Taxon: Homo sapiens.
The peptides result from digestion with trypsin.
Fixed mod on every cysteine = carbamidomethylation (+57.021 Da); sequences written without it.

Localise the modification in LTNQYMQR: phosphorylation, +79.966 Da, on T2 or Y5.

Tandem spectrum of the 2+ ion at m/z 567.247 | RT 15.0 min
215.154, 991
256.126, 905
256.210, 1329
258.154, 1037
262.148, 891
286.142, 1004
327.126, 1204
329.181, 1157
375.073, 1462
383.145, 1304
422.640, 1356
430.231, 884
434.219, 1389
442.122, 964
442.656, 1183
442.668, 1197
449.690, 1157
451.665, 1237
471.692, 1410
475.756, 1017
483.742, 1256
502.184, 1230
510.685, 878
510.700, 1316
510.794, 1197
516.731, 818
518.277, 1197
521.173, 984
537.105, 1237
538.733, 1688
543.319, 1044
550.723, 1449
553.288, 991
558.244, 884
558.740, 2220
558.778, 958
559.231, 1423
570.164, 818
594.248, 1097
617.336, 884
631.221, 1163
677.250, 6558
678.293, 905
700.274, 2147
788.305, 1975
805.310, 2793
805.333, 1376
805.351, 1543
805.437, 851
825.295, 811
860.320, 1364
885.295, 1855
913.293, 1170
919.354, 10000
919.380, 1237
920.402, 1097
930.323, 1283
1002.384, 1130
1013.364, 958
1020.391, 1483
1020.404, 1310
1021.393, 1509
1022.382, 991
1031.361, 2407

The ions y4 at 677.250, y5 at 805.310 and y6 at 919.354 fit Y5 and not T2. With the modification at Y5, the peptide reads LTNQY(ph)MQR.

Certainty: almost certain
Peak identities: b3 at 329.181, y3 at 434.219, y6-NH3++ at 451.665, y7-NH3++ at 502.184, y7++ at 510.700, prec-H2O++ at 558.244, prec-NH3++ at 558.740, y4 at 677.250, b5 at 700.274, y5 at 805.310, y6 at 919.354, y7-H2O at 1002.384, y7 at 1020.391, y7 isotope at 1021.393